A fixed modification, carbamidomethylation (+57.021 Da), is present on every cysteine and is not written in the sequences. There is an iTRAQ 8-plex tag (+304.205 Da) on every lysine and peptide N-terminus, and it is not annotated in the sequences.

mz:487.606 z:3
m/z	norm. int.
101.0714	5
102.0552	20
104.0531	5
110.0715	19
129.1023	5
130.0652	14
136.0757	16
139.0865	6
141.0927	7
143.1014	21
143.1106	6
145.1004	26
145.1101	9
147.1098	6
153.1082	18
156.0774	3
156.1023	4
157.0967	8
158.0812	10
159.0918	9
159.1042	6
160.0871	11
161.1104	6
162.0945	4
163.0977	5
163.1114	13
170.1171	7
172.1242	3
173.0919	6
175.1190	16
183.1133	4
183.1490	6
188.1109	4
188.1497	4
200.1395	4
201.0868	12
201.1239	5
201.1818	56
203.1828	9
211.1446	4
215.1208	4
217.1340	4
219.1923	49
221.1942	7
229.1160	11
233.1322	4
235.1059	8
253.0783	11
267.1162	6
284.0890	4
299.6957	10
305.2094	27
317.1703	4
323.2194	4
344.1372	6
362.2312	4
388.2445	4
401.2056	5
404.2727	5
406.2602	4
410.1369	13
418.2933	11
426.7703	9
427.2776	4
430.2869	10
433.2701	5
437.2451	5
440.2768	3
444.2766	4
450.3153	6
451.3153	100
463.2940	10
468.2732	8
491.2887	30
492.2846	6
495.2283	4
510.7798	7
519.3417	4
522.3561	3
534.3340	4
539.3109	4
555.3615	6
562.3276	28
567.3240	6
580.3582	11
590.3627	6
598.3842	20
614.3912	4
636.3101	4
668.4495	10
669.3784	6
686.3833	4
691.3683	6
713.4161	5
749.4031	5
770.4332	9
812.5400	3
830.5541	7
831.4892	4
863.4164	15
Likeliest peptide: WAEGDFK, probability 0.99
Mods: only the fixed ones
Formula: C54[13C]14H101N15[15N]2O18
Backbone bonds with an ion: 6 of 6
Source protein: Putative signal transducing adapter molecule 1 (C7M84_008018, A0A423TAQ1)
Protein positions: 12-18
Fragment assignments: 102.0552 (E immonium), 159.0918 (W immonium), 299.6957 (y2++), 305.2094 (cleaved tag), 451.3153 (y1), 463.2940 (a1), 491.2887 (b1), 534.3340 (a2), 562.3276 (b2), 598.3842 (y2), 691.3683 (b3), 713.4161 (y3), 770.4332 (y4), 863.4164 (b5)

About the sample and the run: The sample derives from Penaeus vannamei. Conditions of this sample: material: hepatopancreas; treatment: white spot syndrome virus infection; time: 12 h post infection. Enzyme: trypsin. For these measurements the instrument was Q Exactive HF.